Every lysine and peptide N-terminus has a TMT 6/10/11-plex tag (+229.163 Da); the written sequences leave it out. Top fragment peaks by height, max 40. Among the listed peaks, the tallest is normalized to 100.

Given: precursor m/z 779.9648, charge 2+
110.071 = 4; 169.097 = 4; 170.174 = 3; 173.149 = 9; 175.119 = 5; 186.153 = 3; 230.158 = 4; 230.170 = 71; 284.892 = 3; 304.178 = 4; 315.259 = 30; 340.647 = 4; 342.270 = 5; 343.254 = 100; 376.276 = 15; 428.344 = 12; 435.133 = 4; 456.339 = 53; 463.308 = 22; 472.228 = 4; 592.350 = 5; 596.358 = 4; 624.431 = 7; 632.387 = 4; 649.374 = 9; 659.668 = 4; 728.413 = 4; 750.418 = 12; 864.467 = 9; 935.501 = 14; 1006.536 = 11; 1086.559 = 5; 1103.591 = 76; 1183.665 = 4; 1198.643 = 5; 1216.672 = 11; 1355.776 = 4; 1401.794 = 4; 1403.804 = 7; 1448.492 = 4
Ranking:
* LIPAANTGESK (confidence 0.99)
Molecular formula: C63[13C]8H121N15[15N]2O21 | Precursor error: +1.2 ppm | Share of listed intensity explained: 83% | Backbone bonds with an ion: 10 of 10 | Peptide ends: one end was not made by the enzyme | Residues whose order the peaks leave open: none
Ions assigned:
110.071 = 4 [unknown]; 169.097 = 4 [int(PA)]; 170.174 = 3 [unknown]; 173.149 = 9 [unknown]; 175.119 = 5 [unknown]; 186.153 = 3 [unknown]; 230.158 = 4 [unknown]; 230.170 = 71 [cleaved tag]; 284.892 = 3 [unknown]; 304.178 = 4 [unknown]; 315.259 = 30 [a1]; 340.647 = 4 [unknown]; 342.270 = 5 [unknown]; 343.254 = 100 [b1]; 376.276 = 15 [y1]; 428.344 = 12 [a2]; 435.133 = 4 [unknown]; 456.339 = 53 [b2]; 463.308 = 22 [y2]; 472.228 = 4 [unknown]; 592.350 = 5 [y3]; 596.358 = 4 [unknown]; 624.431 = 7 [b4]; 632.387 = 4 [unknown]; 649.374 = 9 [y4]; 659.668 = 4 [unknown]; 728.413 = 4 [unknown]; 750.418 = 12 [y5]; 864.467 = 9 [y6]; 935.501 = 14 [y7]; 1006.536 = 11 [y8]; 1086.559 = 5 [y9-NH3]; 1103.591 = 76 [y9]; 1183.665 = 4 [unknown]; 1198.643 = 5 [unknown]; 1216.672 = 11 [y10]; 1355.776 = 4 [unknown]; 1401.794 = 4 [unknown]; 1403.804 = 7 [unknown]; 1448.492 = 4 [unknown]

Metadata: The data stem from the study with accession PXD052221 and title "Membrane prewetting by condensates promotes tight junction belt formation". The sample is from Canis lupus familiaris. Sample conditions: strain: MDCK-II. For digestion, trypsin was used. Acquisition was done on Orbitrap Fusion Lumos.